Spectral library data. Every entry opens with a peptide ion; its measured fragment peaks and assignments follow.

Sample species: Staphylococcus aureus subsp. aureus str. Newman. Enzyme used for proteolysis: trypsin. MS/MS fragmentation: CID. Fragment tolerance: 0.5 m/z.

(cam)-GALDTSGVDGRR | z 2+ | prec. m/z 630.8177
- (186.14, 4.3%) b2
- (232.12, 4.0%)
- (328.28, 5.6%)
- (330.23, 3.7%) y6^2+
- (370.26, 5.3%) y3-18
- (371.24, 3.9%)
- (388.24, 37.5%) y3
- (389.31, 4.9%) y3 iso1
- (402.38, 4.1%)
- (414.28, 6.5%) b4
- (415.42, 9.6%) y8-18^2+
- (424.34, 100.0%) y8^2+
- (481.92, 4.9%) y9^2+
- (485.32, 5.0%) y4-18
- (486.35, 3.9%)
- (515.42, 3.7%) b5
- (516.91, 7.7%)
- (538.51, 5.8%) y10^2+
- (549.15, 3.6%)
- (573.85, 7.6%) y11^2+
- (578.56, 3.6%)
- (584.62, 8.2%)
- (585.49, 3.6%)
- (595.42, 6.5%)
- (608.14, 3.9%)
- (608.83, 5.6%)
- (612.63, 8.4%)
- (613.53, 6.5%)
- (614.33, 3.6%)
- (621.95, 45.4%) p-18^2+
- (641.37, 6.7%)
- (642.38, 8.3%) y6-17
- (729.46, 6.3%) y7-17
- (829.53, 5.7%) y8-18
- (830.53, 8.6%) y8-17
- (873.51, 12.3%) b9
- (945.49, 8.9%) y9-17
- (1058.68, 8.5%) y10-17 or a11
- (1086.50, 5.3%) b11
- (1104.69, 4.3%)
Confidence: high